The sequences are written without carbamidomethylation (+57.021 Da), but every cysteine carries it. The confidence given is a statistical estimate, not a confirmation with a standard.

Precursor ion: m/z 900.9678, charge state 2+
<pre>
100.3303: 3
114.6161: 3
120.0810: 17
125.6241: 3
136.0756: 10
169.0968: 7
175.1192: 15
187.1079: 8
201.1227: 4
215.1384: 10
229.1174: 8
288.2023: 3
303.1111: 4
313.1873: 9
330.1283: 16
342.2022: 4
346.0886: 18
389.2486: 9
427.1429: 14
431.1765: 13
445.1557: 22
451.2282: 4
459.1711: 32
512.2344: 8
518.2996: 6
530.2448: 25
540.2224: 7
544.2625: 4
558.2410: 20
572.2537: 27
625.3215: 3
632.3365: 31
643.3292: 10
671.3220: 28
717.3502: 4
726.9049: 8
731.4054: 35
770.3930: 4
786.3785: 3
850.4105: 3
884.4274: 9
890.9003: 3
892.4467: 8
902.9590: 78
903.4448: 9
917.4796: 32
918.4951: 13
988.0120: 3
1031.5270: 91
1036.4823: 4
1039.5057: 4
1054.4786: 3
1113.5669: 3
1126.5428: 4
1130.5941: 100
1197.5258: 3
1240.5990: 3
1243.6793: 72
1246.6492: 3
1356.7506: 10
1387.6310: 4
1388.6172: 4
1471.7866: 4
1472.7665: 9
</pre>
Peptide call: VN(+0.98)DDIIVNWVNETLR
Posterior probability: 90%
Close rivals: none in contention
Modified residues: deamidation on N2
Molecular formula: C79H125N21O27
Monoisotopic mass: 1799.9054 Da
Intensity explained: 70%
Bond coverage: 12 of 14
From protein: Plastin-2 (LCP1, P13796)
Precursor neutral mass: 1799.921 Da
Residues whose order the peaks leave open: V1-D3
Peak labels:
175.1192 → y1
187.1079 → a2
201.1227 → internal-DI-CO
215.1384 → internal-TL
229.1174 → internal-DI
288.2023 → y2
330.1283 → b3
342.2022 → internal-DII
346.0886 → internal-N(+0.98)DD
389.2486 → y3
427.1429 → b4-H2O
445.1557 → b4
459.1711 → internal-N(+0.98)DDI
518.2996 → y4
530.2448 → a5
540.2224 → b5-H2O
558.2410 → b5
632.3365 → y5
643.3292 → a6
671.3220 → b6
731.4054 → y6
770.3930 → b7
884.4274 → b8
892.4467 → p-NH3^2
917.4796 → y7
1031.5270 → y8
1113.5669 → y9-NH3
1130.5941 → y9
1243.6793 → y10
1356.7506 → y11
1471.7866 → y12

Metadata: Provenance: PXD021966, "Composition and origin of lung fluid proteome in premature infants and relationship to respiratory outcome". Organism(s): Homo sapiens. Enzyme: trypsin. Fragmentation: HCD; instrument: Q Exactive.